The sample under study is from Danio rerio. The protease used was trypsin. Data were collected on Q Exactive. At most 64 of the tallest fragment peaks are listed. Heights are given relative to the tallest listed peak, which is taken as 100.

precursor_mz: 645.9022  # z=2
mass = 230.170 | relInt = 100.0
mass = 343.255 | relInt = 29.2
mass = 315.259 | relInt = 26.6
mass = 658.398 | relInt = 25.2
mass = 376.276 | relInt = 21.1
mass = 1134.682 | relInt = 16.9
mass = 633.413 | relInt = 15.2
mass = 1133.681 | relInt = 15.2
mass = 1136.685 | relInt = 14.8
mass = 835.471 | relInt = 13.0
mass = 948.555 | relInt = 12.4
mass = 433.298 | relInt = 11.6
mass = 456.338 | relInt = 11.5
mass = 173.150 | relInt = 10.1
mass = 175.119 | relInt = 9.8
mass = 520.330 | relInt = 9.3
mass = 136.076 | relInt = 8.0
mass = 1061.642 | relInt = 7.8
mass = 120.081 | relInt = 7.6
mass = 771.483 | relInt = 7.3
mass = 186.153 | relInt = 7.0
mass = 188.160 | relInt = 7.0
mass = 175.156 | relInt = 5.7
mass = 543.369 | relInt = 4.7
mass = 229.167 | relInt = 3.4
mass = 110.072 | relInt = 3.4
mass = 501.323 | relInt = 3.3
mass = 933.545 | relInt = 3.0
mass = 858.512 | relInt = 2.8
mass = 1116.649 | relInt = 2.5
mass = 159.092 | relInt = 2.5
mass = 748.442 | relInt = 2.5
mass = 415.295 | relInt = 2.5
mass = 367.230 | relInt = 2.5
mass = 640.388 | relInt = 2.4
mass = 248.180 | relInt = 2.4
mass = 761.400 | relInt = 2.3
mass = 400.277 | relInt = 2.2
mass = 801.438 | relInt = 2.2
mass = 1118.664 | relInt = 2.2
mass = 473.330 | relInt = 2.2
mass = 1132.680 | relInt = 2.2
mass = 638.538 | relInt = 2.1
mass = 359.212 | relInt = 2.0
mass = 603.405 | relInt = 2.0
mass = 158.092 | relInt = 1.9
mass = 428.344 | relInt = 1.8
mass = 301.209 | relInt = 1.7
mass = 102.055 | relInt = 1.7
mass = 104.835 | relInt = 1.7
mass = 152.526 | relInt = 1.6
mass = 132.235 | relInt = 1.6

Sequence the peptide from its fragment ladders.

The 2+ precursor ion, m/z 645.9022, has neutral mass 1289.790 Da.

Reading from the C-terminal end, the y series starts at water plus a proton (19.018):
y1 376.276: +357.258 = K(+229.16)
y2 433.298: +57.022 = G
y3 520.330: +87.032 = S
y4 633.413: +113.083 = L/I
y5 748.442: +115.029 = D
y6 835.471: +87.029 = S
y7 948.555: +113.084 = L/I
Delta (MH+ - last y): 342.24 = L/I with the terminal +229.16

Series: b; read from: N-terminus; start: a proton (1.007):
b1 343.255: +342.248 = L/I with the terminal +229.16
b2 456.338: +113.083 = L/I
b3 543.369: +87.031 = S
b4 658.398: +115.029 = D
b5 771.483: +113.085 = L/I
b6 858.512: +87.029 = S
Taking water and the last b ion from MH+ leaves 414.27 = possibly G + K(+229.16) (order not shown)

The peptide comes out as [+229.1629]-LLSDLSGK[+229.1629], calculated mass 1289.796 Da. These steps cannot tell L from I.

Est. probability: 99%
Fragment ions: y1 +K[+229.1629] (376.276), y2 +G (433.298), y3 +S (520.330), y4 +L (633.413), y5 +D (748.442), y6 +S (835.471), y7 +L (948.555), b1 +[+229.1629]-L (343.255), b2 +L (456.338), b3 +S (543.369), b4 +D (658.398), b5 +L (771.483), b6 +S (858.512), b4-18 (640.388), a1 (315.259), a2 (428.344), cleaved tag (230.170)